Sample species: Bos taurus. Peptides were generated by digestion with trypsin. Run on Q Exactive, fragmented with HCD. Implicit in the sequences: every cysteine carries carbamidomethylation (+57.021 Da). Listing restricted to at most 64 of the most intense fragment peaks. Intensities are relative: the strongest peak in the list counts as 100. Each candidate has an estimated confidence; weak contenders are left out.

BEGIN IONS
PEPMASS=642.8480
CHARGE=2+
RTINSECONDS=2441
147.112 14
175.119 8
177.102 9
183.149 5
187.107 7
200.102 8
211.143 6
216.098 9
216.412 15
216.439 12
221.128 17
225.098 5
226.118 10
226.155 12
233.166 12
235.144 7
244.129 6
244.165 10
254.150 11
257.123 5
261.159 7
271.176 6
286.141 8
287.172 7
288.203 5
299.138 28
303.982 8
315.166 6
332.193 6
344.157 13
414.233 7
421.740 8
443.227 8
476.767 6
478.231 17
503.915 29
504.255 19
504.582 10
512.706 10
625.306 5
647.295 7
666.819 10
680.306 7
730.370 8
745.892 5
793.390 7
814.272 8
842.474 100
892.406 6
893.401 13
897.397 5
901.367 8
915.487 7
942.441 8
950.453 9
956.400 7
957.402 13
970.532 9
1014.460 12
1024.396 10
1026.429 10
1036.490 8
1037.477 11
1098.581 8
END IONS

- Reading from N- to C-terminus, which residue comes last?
  Residue: arginine (R).

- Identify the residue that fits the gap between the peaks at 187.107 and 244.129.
  Gap of 57.022 observed, consistent with residue mass 57.021 for glycine (G).

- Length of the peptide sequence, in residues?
  Number of residues: 12.

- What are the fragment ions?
  175.119 is y1; 288.203 is y2; 842.474 is y7; 421.740 is y7 2+; 970.532 is y8; 1098.581 is y10; 187.107 is b2; 244.129 is b3; 315.166 is b4; 443.227 is b5; 271.176 is y2-NH3; 476.767 is y8-H2O 2+; 226.118 is b3-H2O; 287.172 is a4; 216.098 is internal SGA; 257.123 is internal GAQ; 344.157 is internal SGAQ

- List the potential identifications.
  VSGAQPQISEIR [firm]

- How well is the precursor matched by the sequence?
  Using the theoretical m/z of 642.8490, one obtains an error of -1.5 ppm.

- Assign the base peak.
  m/z 842.474: y7, the last 7 residues (PQISEIR), charge 1+.